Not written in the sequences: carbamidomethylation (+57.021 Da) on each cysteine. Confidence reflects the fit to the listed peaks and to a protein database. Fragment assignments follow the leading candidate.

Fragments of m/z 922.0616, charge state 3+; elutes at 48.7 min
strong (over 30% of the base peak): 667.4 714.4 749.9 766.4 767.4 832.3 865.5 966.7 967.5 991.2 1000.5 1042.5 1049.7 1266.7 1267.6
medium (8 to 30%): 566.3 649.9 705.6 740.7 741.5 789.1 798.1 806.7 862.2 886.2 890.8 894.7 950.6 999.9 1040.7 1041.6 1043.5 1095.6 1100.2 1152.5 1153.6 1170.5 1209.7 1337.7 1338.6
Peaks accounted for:
* 566.3 = y4+
* 667.4 = y5+ +T
* 766.4 = y6+ +V
* 865.5 = y7+ +V
* 966.7 = y8+ +T
* 1095.6 = y9+ +E
* 1152.5 = y10+ +G
* 1209.7 = y11+ +G
* 1266.7 = y12+ +G
* 1337.7 = y13+ +A
* 862.2 = y16++ +QQE
* 832.3 = b7+
* 1042.5 = b9+ +PI
* 1170.5 = b10+ +Q
* 649.9 = b11++ +Q
* 714.4 = b12++ +E
* 749.9 = b13++ +A
* 806.7 = b15++ +GG
* 950.6 = b18++ +GET
* 999.9 = b19++ +V
* 1049.7 = b20++ +V
* 1100.2 = b21++ +T
* 789.1 = y15-H2O++
* 705.6 = b12-H2O++
* 991.2 = b19-H2O++
* 1040.7 = b20-H2O++
* 798.1 = y15++ or b15-H2O++
* 767.4 = y6+ M+1
* 967.5 = y8+ M+1
* 1043.5 = b9+ M+1
* 1153.6 = y10+ M+1
* 1267.6 = y12+ M+1
* 1338.6 = y13+ M+1
Putative IDs:
1. SCHGN[+0.9840]CDPIQQEAGGGETVVTFEDR (prob. 0.75)
2. SCHGNCDPIQ[+0.9840]QEAGGGETVVTFEDR (prob. 0.15)
These differ only in where the modification sits.
Protein match: Voltage-dependent R-type calcium channel subunit alpha-1E (Cacna1e, Q61290); Taxon: Mus musculus; Precursor neutral mass: 2763.163 Da

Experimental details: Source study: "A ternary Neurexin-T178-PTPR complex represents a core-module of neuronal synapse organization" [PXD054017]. The study covers Mus musculus and Rattus norvegicus. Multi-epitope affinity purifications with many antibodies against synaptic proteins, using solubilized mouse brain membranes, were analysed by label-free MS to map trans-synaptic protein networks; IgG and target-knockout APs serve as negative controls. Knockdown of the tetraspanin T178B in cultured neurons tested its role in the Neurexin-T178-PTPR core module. The proteins were cleaved with trypsin. Fragmentation mode: CID. Fragment masses are of low resolution, good to about 0.5 m/z.